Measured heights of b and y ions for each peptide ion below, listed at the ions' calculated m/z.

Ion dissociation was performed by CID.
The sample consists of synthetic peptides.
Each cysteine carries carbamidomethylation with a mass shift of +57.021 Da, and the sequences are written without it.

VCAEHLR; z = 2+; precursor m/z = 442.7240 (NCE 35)
175.119 130 y1
260.106 260 b2
277.656 240 y4++
288.203 110 y2
299.126 50 b5++
313.174 40 y5++
331.143 80 b3
355.668 30 b6++
393.190 939 y6++
425.262 899 y3
460.186 40 b4
554.305 170 y4
597.245 60 b5
625.342 999 y5
710.329 80 b6
785.372 100 y6

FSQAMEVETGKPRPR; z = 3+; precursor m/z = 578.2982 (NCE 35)
235.108 60 b2
327.214 20 y5++
355.725 10 y6++
363.166 30 b3
406.248 90 y7++
434.203 70 b4
470.770 100 y8++
520.304 190 y9++
525.326 40 y4
565.244 40 b5
584.825 70 y10++
650.346 679 y11++
685.864 999 y12++
694.286 20 b6
710.442 10 y6
749.893 719 y13++
793.355 370 b7
811.490 10 y7
922.398 10 b8

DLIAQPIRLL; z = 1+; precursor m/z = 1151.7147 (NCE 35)
611.424 40 y5
739.482 20 y6
810.520 30 y7
907.536 150 b8
923.604 60 y8
1020.620 60 b9
1036.688 999 y9

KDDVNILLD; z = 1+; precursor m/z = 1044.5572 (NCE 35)
359.156 10 b3
458.225 40 b4
572.267 50 b5
685.352 350 b6
686.408 30 y6
798.436 539 b7
911.520 999 b8

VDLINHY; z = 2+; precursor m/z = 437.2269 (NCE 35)
182.081 421 y1
215.103 421 b2
328.187 315 b3
330.179 158 y5++
546.267 526 y4
659.351 999 y5
692.373 158 b6
774.378 210 y6

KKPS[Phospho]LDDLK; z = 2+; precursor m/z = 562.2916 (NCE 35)
245.629 20 y4++
257.197 170 b2
260.197 999 y2
261.128 170 b4++
302.171 20 y5++
317.670 60 b5++
354.250 30 b3
375.224 170 y3
385.670 160 y6++
432.697 60 b7++
434.197 80 y7++
490.251 100 y4
498.244 400 y8++
521.248 110 b4
603.335 50 y5
634.332 180 b5
749.359 190 b6
770.333 190 y6
864.386 779 b7
867.386 390 y7
977.470 180 b8
995.481 80 y8

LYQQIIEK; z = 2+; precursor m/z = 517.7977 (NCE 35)
276.155 70 y2
277.155 220 b2
389.239 110 y3
405.213 70 b3
461.256 110 y7++
502.324 70 y4
533.272 20 b4
630.382 230 y5
646.356 70 b5
758.441 999 y6
759.440 370 b6
888.483 80 b7
921.504 80 y7

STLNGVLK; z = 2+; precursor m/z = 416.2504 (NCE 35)
147.113 70 y1
189.087 290 b2
260.197 80 y2
302.171 40 b3
322.211 60 y6++
359.265 30 y3
372.734 70 y7++
473.235 10 b5
530.330 280 y5
572.304 20 b6
643.414 999 y6
685.388 40 b7
744.461 20 y7